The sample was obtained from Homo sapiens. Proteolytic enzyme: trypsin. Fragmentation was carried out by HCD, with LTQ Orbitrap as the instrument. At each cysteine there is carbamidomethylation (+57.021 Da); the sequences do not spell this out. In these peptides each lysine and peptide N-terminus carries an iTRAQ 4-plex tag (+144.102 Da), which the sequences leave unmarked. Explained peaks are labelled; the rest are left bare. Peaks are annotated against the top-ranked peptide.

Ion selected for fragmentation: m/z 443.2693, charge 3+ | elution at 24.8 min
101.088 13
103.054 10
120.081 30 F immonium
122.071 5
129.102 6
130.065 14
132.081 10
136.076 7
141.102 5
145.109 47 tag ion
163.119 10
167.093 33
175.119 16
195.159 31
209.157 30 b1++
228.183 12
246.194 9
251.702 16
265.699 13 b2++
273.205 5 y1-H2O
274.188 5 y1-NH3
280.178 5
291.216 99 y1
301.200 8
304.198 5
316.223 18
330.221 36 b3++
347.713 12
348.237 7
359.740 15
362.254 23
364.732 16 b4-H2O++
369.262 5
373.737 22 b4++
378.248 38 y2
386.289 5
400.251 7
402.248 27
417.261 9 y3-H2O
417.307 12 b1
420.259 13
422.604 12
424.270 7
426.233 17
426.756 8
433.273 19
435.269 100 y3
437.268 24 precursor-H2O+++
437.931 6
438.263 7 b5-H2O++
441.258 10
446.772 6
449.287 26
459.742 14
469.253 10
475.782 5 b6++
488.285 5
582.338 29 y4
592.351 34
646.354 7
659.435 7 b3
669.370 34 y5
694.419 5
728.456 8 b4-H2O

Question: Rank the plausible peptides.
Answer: KIESFGSK
Estimated confidence: secure
Close rivals: none close

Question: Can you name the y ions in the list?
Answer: y1, y2, y3, y4 and y5.